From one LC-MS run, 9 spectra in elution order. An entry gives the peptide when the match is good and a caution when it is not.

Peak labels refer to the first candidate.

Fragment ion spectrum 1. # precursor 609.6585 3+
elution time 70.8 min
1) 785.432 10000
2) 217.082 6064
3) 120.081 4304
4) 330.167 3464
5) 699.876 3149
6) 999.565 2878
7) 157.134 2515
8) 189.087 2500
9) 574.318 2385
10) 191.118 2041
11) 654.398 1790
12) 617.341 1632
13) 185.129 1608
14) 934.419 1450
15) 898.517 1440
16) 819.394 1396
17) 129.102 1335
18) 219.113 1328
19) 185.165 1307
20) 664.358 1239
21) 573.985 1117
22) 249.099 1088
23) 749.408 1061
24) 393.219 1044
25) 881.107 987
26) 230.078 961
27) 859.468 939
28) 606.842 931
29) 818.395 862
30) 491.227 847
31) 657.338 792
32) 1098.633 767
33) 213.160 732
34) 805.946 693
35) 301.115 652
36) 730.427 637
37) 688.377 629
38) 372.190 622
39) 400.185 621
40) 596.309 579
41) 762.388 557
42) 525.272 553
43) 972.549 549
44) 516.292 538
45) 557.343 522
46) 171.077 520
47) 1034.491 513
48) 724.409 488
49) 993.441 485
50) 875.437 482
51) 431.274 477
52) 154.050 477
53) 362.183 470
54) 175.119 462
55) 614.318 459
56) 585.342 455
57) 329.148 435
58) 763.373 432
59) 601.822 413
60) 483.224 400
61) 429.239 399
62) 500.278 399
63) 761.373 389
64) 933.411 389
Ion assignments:
* 431.274 = y3
* 617.341 = y5
* 688.377 = y6
* 785.432 = y7
* 393.219 = y7++
* 898.517 = y8
* 999.565 = y9
* 1098.633 = y10
* 606.842 = y11++
* 664.358 = y12++
* 699.876 = y13++
* 749.408 = y14++
* 805.946 = y15++
* 217.082 = b2
* 330.167 = b3
* 429.239 = b4
* 500.278 = b5
* 129.102 = y1-H2O
* 189.087 = a2
* 185.165 = internal LV-CO
* 213.160 = internal LV
* 230.078 = internal N[Deamidated]N
* 301.115 = internal AN[Deamidated]N
* 329.148 = internal N[Deamidated]NV
* 400.185 = internal VAN[Deamidated]N
* 483.224 = internal PAGEQ
Shortlist:
1. SELVAN[Deamidated]NVTLPAGEQRK | 0.65
2. SELVANN[Deamidated]VTLPAGEQRK | 0.35
The site of the modification is ambiguous.

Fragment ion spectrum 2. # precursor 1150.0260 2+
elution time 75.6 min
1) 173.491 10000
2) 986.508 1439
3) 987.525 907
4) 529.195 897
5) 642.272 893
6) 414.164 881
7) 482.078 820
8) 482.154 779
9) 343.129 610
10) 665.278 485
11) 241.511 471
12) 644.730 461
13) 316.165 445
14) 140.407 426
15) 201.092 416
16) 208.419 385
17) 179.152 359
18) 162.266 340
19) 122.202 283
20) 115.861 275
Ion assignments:
* 986.508 = y10
* 343.129 = b3
* 414.164 = b4
* 529.195 = b5
* 642.272 = b6
Shortlist:
1. [Formyl]-GQEADLEAGGEEVPEANGSAGKR | 0.40
2. another sequence or form | 0.60

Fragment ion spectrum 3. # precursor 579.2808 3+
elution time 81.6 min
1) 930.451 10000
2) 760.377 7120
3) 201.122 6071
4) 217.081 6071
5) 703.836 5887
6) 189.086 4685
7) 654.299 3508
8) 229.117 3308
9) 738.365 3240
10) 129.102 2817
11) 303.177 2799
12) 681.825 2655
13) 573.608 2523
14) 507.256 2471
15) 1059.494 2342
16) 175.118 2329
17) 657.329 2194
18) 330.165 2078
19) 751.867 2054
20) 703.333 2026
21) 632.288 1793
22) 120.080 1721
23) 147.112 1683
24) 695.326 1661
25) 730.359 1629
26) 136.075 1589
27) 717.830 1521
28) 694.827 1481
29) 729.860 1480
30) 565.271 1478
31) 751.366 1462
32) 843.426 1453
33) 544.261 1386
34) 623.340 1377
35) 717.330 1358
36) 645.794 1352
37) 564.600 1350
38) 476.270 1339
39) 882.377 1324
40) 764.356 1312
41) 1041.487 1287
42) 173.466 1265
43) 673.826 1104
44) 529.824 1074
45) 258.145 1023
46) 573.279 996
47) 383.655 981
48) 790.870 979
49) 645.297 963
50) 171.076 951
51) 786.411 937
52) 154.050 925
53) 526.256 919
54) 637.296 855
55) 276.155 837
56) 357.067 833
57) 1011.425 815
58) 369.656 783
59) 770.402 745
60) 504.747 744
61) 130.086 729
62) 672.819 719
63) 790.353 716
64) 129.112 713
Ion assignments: none made
Shortlist: no confident match

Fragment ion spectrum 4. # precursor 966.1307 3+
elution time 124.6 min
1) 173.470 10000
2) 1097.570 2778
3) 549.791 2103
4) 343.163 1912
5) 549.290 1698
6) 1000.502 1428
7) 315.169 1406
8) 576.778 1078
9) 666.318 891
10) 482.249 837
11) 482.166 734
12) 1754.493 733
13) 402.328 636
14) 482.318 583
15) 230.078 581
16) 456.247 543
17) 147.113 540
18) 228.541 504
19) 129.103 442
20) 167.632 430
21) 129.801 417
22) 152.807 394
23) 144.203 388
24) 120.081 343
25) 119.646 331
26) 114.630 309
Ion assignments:
* 147.113 = y1
* 1000.502 = y8
* 1097.570 = y9
* 549.290 = y9++
* 230.078 = b2
* 343.163 = b3
* 456.247 = b4
* 129.103 = y1-H2O
* 315.169 = a3
* 549.791 = y9++ M+1
Shortlist:
1. [Formyl]-SNILWDKEHIYDEQPPNVEEWVK | 0.30
2. S[Formyl]NILWDKEHIYDEQPPNVEEWVK | 0.05
3. another sequence or form | 0.65
The site of the modification is ambiguous.

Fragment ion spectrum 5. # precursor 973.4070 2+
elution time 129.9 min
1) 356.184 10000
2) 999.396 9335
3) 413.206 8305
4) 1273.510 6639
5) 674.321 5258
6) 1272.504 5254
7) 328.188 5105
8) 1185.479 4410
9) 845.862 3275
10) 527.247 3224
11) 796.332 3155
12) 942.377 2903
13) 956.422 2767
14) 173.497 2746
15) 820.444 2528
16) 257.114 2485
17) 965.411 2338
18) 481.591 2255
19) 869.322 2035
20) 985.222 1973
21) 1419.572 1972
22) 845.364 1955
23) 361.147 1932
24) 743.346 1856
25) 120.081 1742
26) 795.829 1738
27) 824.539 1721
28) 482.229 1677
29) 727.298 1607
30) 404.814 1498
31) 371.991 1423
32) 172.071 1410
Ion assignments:
* 942.377 = y7
* 999.396 = y8
* 1185.479 = y9
* 1272.504 = y10
* 1419.572 = y11
* 795.829 = y13++
* 845.364 = y14++
* 257.114 = b2
* 356.184 = b3
* 413.206 = b4
* 527.247 = b5
* 674.321 = b6
* 743.346 = b7-H2O
* 328.188 = a3
* 172.071 = internal GN
* 120.081 = immonium F
* 796.332 = y13++ M+1
* 845.862 = y14++ M+1
* 1273.510 = y10 M+1
Shortlist:
1. [Formyl]-LDVGNFSWGSEC[Carboxymethyl]C[Carboxymethyl]TRK | 0.90

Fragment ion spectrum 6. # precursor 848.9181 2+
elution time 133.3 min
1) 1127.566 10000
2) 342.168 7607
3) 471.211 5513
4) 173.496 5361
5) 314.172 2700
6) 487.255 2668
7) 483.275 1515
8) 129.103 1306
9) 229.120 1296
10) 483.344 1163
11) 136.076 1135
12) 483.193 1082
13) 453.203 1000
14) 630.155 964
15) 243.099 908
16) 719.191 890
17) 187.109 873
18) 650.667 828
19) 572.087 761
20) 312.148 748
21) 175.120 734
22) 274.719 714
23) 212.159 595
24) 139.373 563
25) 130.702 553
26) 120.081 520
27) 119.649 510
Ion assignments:
* 487.255 = y5
* 1127.566 = y11
* 243.099 = b2
* 342.168 = b3
* 471.211 = b4
* 129.103 = y1-H2O
* 187.109 = y2-NH3
* 453.203 = b4-H2O
* 314.172 = a3
* 229.120 = internal VE
Shortlist:
1. [Formyl]-VDVEVPDVSLEGPEGK | 0.40
2. another sequence or form | 0.60

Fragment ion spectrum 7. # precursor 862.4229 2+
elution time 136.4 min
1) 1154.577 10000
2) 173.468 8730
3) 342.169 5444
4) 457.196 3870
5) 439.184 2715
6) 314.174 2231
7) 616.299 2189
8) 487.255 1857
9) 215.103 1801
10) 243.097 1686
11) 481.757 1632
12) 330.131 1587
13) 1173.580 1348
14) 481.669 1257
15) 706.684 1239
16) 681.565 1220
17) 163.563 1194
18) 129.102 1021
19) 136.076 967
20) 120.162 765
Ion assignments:
* 487.255 = y5
* 616.299 = y6
* 1154.577 = y11
* 243.097 = b2
* 342.169 = b3
* 457.196 = b4
* 129.102 = y1-H2O
* 439.184 = b4-H2O
* 215.103 = a2
* 314.174 = a3
* 330.131 = internal DVD
Shortlist:
1. [Formyl]-VDVDIPDVNIEGPDAK | 0.40
2. another sequence or form | 0.60

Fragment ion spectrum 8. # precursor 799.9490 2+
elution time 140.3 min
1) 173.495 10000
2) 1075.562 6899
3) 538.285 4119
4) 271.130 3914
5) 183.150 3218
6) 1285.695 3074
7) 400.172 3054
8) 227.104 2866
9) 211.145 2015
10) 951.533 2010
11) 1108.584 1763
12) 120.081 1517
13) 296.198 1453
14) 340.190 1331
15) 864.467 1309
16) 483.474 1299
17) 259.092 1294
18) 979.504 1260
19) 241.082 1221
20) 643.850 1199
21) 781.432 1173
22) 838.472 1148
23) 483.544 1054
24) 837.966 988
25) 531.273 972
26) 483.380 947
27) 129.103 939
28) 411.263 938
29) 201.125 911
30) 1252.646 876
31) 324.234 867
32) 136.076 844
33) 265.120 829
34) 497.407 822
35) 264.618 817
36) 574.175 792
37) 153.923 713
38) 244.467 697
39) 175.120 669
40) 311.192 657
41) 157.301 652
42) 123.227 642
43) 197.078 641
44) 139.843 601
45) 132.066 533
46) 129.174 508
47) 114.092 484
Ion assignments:
* 175.120 = y1
* 864.467 = y7
* 1075.562 = y9
* 538.285 = y9++
* 1285.695 = y11
* 201.125 = b2
* 411.263 = b4
* 296.198 = b3-H2O
* 951.533 = b9-H2O
* 120.081 = immonium F
Shortlist:
1. ISLPLPNFSS[Formyl]LNLR | 0.20
2. ISLPLPNFS[Formyl]SLNLR | 0.20
3. another sequence or form | 0.60
The site of the modification is ambiguous.

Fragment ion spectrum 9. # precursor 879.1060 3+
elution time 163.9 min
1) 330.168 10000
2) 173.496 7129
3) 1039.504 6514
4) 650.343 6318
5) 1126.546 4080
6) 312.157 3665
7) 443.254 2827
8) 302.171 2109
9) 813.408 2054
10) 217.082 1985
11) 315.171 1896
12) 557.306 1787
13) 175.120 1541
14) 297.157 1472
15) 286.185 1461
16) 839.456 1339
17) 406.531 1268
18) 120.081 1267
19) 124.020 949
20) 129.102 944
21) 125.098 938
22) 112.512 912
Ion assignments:
* 175.120 = y1
* 650.343 = y6
* 813.408 = y7
* 1039.504 = y9
* 1126.546 = y10
* 217.082 = b2
* 330.168 = b3
* 443.254 = b4
* 312.157 = b3-H2O
* 302.171 = a3
* 297.157 = internal INS-H2O
* 315.171 = internal INS
* 120.081 = immonium F
Shortlist:
1. [Formyl]-STLINSLFLTDLYSPEYPGPSHR | 0.35
2. another sequence or form | 0.65

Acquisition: The sample was prepared from Homo sapiens. Recorded for this sample: material: immortalized podocytes, streptavidin pulldown; treatment: BioID bait Cdc42; genotype: wild type. Enzyme: trypsin. The instrument used was Orbitrap Fusion.